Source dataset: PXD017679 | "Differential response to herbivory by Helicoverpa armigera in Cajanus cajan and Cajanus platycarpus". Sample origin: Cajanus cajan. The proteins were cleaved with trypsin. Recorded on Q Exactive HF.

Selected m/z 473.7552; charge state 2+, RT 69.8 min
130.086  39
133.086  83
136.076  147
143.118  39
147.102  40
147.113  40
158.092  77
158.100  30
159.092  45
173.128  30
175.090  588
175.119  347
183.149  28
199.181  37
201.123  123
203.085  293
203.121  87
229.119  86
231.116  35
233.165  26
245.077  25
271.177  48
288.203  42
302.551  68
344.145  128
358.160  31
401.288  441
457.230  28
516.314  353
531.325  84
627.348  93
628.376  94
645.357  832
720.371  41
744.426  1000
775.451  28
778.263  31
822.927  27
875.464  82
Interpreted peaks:
175.119 → y1
288.203 → y2
401.288 → y3
516.314 → y4
645.357 → y5
744.426 → y6
875.464 → y7
203.085 → b2
158.092 → y1-NH3
271.177 → y2-NH3
627.348 → y5-H2O
175.090 → a2
201.123 → internal-VE-CO
203.121 → internal-MV-CO
229.119 → internal-VE
231.116 → internal-MV
245.077 → internal-ED
344.145 → internal-VED
358.160 → internal-EDL
457.230 → internal-VEDL
Interpretation: AMVEDLLR
Reliability: 99%
Mods: none
Share of listed intensity explained: 83%
Measured neutral mass: 945.496 Da